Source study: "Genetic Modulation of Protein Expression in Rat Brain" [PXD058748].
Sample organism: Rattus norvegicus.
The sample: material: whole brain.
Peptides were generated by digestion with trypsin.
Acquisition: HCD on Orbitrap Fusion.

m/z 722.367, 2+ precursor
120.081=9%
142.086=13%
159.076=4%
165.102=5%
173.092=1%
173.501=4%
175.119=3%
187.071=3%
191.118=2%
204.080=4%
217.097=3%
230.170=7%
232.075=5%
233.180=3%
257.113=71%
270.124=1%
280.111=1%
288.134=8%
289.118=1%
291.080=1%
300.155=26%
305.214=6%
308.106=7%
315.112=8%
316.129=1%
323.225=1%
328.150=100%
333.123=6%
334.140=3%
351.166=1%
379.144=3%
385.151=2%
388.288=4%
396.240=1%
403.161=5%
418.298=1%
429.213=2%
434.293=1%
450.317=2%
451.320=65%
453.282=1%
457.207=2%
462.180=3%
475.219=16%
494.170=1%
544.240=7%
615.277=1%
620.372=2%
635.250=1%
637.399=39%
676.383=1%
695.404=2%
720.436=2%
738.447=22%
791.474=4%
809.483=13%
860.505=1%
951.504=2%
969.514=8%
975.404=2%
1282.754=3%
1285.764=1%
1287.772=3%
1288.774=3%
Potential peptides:
1) (ac)-VDAFC(cam)ATWK(tmtpro) (0.99)
Mods: acetylation on the N-terminus, carbamidomethylation on C5 and a TMTpro tag on K9 | Elemental formula: C60[13C]7H99N13[15N]2O18S | Calculated monoisotopic mass: 1442.7189 Da | Share of listed intensity explained: 86% | Bond coverage: 8 of 8 | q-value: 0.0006 | Source protein: Fatty acid-binding protein, brain (Fabp7, P55051) | Precursor neutral mass: 1442.719 Da | Residues whose order the peaks leave open: none
Peak assignments: 451.320 y1, 637.399 y2, 738.447 y3, 809.483 y4, 969.514 y5, 142.086 b1, 257.113 b2, 328.150 b3, 475.219 b4, 635.250 b5, 434.293 y1-NH3, 620.372 y2-NH3, 720.436 y3-H2O, 791.474 y4-H2O, 396.240 y4-H2O++, 951.504 y5-H2O, 457.207 b4-H2O, 975.404 b8-H2O, 300.155 a3, 159.076 internal DA-CO, 173.092 internal AT, 187.071 internal DA, 204.080 internal C(cam)A-CO, 232.075 internal C(cam)A, 270.124 internal TW-H2O, 280.111 internal FC(cam)-CO, 288.134 internal TW, 308.106 internal FC(cam), 315.112 internal C(cam)AT-H2O, 333.123 internal C(cam)AT, 334.140 internal DAF, 379.144 internal AFC(cam), 494.170 internal DAFC(cam), 120.081 Imm-F, 305.214 intact tag